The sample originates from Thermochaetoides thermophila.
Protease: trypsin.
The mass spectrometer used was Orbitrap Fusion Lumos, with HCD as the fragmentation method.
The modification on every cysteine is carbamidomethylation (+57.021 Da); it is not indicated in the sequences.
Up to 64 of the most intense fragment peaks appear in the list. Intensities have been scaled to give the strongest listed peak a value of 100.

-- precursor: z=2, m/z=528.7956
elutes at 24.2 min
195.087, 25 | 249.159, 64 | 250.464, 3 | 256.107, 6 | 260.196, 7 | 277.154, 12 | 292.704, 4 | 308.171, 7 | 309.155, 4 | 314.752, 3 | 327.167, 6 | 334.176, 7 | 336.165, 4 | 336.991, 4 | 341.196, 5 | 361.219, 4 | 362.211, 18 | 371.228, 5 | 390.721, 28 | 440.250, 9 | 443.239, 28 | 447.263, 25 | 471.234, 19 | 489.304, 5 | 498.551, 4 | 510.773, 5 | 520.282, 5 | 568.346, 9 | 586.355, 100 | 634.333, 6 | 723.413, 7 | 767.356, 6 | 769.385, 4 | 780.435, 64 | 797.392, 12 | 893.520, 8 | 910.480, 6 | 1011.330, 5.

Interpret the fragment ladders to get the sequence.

Charge 2+ and m/z 528.7956 put the neutral mass of the precursor at 1055.577 Da.

The y ladder begins at 19.018 (water plus a proton) and is read from the C-terminus:
y2 260.196: +241.178 = possibly K + L/I
y4 489.304: +229.108 = possibly Q + T
y5 586.355: +97.051 = P
y6 723.413: +137.058 = H
y7 780.435: +57.022 = G
y8 893.520: +113.085 = L/I
Beyond the last y ion, up to the whole peptide (MH+): 163.06 = Y

Series: b; read from: N-terminus; start: a proton (1.007):
b2 277.154: +276.147 = possibly L/I + Y
b3 334.176: +57.022 = G
b4 471.234: +137.058 = H
b? 797.392: +326.158 = an unassigned stretch
b? 910.480: +113.088 = L/I
From the final b ion to the full peptide (MH+, water subtracted): 128.09 = K

What the steps support is YLGHP(229.108 Da)LK; they leave the rest open. L stands for leucine or isoleucine, which have the same mass.

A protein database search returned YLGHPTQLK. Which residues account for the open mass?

229.108 Da is TQ, whose residues add up to 229.106.
The peptide's calculated mass is 1055.576 Da.

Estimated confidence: 99%
Peak assignments:
| m/z | ion |
|---|---|
| 260.196 | y2 +LK |
| 489.304 | y4 +TQ |
| 586.355 | y5 +P |
| 723.413 | y6 +H |
| 362.211 | y6 2+ |
| 780.435 | y7 +G |
| 390.721 | y7 2+ |
| 893.520 | y8 +L |
| 447.263 | y8 2+ |
| 277.154 | b2 +YL |
| 334.176 | b3 +G |
| 471.234 | b4 +H |
| 797.392 | b7 +PTQ |
| 910.480 | b8 +L |
| 371.228 | y3-NH3 |
| 568.346 | y5-H2O |
| 249.159 | a2 |
| 443.239 | a4 |
| 520.282 | prec-NH3 2+ |
| 195.087 | int(GH) |
| 308.171 | int(LGH) |
| 309.155 | int(PTQ-H2O) |
| 327.167 | int(PTQ) |
| 336.165 | int(HPT) |
| 440.250 | int(PTQL) |